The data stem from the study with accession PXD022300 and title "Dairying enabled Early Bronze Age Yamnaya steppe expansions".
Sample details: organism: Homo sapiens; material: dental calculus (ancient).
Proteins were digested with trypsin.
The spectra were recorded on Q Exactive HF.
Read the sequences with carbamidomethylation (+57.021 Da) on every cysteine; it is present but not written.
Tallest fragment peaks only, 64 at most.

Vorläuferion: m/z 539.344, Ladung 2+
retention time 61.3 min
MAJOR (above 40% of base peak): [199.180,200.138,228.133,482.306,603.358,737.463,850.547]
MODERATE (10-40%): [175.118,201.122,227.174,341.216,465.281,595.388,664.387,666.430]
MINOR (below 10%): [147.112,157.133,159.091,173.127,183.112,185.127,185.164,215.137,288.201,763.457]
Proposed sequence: NLIAAIPPLR, 99%
Monoisotopic mass: 1076.6706 Da; Share of listed intensity explained: 82%; Bonds covered: 7 of 9; Residues whose order the peaks leave open: N1-L2
Peak identities: {"737.463": "y7", "200.138": "a2", "482.306": "y4", "850.547": "y8", "199.180": "internal LI-CO", "228.133": "b2", "175.118": "y1", "341.216": "b3", "227.174": "internal LI", "666.430": "y6", "595.388": "y5", "465.281": "b5-H2O", "157.133": "internal IA-CO", "185.127": "internal IA", "288.201": "y2"}